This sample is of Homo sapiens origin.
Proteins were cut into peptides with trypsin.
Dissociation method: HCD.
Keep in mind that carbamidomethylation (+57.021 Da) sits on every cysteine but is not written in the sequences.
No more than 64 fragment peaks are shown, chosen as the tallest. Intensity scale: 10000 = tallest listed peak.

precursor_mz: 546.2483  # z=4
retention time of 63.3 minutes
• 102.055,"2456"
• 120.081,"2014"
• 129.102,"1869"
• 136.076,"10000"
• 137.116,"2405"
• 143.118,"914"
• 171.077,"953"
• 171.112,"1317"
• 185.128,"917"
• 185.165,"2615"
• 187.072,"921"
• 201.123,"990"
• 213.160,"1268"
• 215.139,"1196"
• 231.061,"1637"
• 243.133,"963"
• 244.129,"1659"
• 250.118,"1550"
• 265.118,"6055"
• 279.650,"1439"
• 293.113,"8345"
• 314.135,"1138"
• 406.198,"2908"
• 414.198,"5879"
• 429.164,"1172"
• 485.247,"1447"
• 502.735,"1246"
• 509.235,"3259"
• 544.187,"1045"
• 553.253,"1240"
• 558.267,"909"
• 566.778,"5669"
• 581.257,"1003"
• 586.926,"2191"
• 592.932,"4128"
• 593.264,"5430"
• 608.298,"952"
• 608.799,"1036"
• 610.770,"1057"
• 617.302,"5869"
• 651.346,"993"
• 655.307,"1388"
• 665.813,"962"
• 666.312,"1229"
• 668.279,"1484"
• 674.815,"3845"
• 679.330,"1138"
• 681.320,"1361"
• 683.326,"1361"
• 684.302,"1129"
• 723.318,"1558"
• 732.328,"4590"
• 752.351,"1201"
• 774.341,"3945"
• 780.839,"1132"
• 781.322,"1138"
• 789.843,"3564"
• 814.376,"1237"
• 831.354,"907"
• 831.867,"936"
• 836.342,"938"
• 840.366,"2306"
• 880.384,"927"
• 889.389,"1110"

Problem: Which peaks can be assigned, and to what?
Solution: [(485.25, "y7++"), (566.78, "y8++ +Y"), (617.30, "y9++ +T"), (674.82, "y10++ +D"), (732.33, "y11++ +D"), (789.84, "y12++ +D"), (840.37, "y13++ +T"), (592.93, "y14+++ +P"), (293.11, "b2 +YE"), (406.20, "b3 +L"), (129.10, "y1-H2O"), (244.13, "y2-H2O"), (558.27, "y8-NH3++"), (608.30, "y9-H2O++"), (665.81, "y10-H2O++"), (723.32, "y11-H2O++"), (780.84, "y12-H2O++"), (781.32, "y12-NH3++"), (831.35, "y13-H2O++"), (880.38, "y14-NH3++"), (265.12, "a2"), (215.14, "internal-EL-CO"), (231.06, "internal-DD"), (243.13, "internal-EL"), (314.14, "internal-PTD"), (429.16, "internal-PTDD"), (544.19, "internal-PTDDD"), (102.06, "immonium E"), (136.08, "immonium Y"), (593.26, "y14+++ 13C"), (608.80, "y9-H2O++ 13C"), (666.31, "y10-H2O++ 13C")]

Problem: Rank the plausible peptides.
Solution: YELPTDDDTYEEHRRDK (confidence 0.99)